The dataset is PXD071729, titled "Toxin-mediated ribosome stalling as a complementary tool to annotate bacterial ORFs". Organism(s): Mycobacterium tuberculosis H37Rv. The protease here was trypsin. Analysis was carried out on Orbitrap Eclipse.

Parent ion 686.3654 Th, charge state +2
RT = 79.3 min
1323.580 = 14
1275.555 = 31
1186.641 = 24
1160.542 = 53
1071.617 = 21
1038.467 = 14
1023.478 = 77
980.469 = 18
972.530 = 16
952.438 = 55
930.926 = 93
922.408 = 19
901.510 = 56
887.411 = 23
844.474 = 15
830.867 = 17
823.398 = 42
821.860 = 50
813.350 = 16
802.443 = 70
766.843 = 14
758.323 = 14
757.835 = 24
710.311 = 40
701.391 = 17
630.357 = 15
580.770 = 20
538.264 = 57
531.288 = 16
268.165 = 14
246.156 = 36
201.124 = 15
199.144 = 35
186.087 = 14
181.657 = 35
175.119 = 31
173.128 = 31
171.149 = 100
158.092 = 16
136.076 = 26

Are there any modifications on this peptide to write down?
None.

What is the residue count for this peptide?
Residues: 13.

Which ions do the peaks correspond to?
y1 at 175.119 | y4 at 531.288 | y5 at 630.357 | y6 at 701.391 | y7 at 802.443 | y8 at 901.510 | y10 at 1071.617 | y11 at 1186.641 | b2 at 186.087 | a2 at 158.092

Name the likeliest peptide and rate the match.
NADGLVTAVVQER (very high, 99%)
Further peaks fit a co-eluting peptide: VVSLQQEDHAELGDYEAR (3+, m/z 687.00): b2 at 199.144 | y2 at 246.156 | y4 at 538.264 | y6 at 710.311 | y7 at 823.398 | y8 at 952.438 | y9 at 1023.478 | y11 at 1275.555